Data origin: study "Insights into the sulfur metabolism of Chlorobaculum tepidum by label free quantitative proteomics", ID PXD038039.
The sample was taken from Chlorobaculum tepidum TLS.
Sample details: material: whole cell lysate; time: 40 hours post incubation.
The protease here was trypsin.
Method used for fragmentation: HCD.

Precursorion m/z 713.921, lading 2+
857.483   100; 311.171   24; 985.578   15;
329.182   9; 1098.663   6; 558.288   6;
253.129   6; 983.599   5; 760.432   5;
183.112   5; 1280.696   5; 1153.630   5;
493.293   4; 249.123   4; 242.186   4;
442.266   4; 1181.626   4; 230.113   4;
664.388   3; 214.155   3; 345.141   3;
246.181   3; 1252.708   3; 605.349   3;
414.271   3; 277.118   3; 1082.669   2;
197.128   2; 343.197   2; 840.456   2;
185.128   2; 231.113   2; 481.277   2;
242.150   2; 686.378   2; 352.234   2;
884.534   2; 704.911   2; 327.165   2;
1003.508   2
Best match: VTQLKPGAGVVTTR
ID confidence: 90%
Lower-ranked matches: n/a
PTMs: none
Elemental formula: C62H111N19O19
Calculated monoisotopic mass: 1425.8304 Da
Share of listed intensity explained: 76%
Protein: 4-hydroxybutyrate coenzyme A transferase (cat2, Q8KGD9)
Cleavage: one end was not made by the enzyme
Fragment annotation: 183.11: b2-H2O; 214.16: int. QL-CO; 230.11: int. TQ; 242.15: int. QL; 242.19: int. LK; 311.17: b3-H2O; 329.18: b3; 343.20: int. TQL; 414.27: a4; 442.27: b4; 481.28: int. PGAGVV; 493.29: y10(2+); 605.35: y12-NH3(2+); 664.39: y13(2+); 686.38: y7-NH3; 704.91: precursor-H2O(2+); 760.43: y8; 840.46: y9-NH3; 857.48: y9; 985.58: y10; 1098.66: y11